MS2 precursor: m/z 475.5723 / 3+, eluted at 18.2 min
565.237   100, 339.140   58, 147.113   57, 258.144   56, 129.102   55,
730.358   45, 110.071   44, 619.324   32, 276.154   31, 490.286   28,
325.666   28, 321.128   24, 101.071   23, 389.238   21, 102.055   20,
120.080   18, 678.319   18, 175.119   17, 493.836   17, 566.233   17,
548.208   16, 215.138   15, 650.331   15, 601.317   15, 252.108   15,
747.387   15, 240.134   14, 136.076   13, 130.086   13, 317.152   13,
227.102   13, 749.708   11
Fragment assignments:
Q immonium	101.071
E immonium	102.055
H immonium	110.071
y(1)-H2O	129.102
y(1)-NH3	130.086
y(1)	147.113
internal TI	215.138
internal PE	227.102
internal NH	252.108
y(2)-H2O	258.144
y(2)	276.154
b(3)-H2O	321.128
b(3)	339.140
y(3)	389.238
y(4)	490.286
b(5)-NH3	548.208
b(5)	565.237
y(5)-H2O	601.317
y(5)	619.324
b(6)	678.319
y(6)-NH3	730.358
y(6)	747.387
Suggested sequence: SNHPEIQETIEK, probability 0.99
Calculated mass: 1423.6943 Da | Mass error: +0.5 ppm | Intensity explained: 81% | Bonds covered: 8 of 11 | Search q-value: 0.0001 | Protein: ATP synthase subunit alpha (ASPBRDRAFT_43049, A0A1L9UJ47) | Location: 431-442 | Species: Aspergillus brasiliensis | Residues whose order the peaks leave open: S1-H3, P4-E5

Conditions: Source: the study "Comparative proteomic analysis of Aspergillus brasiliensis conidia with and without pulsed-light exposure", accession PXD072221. The sample was obtained from Aspergillus brasiliensis CBS 101740. Sample conditions: strain: CBS 101740; material: conidia; treatment: pulsed light; dose: 1.24 J/cm2. The peptides result from digestion with trypsin. The instrument was Q Exactive HF.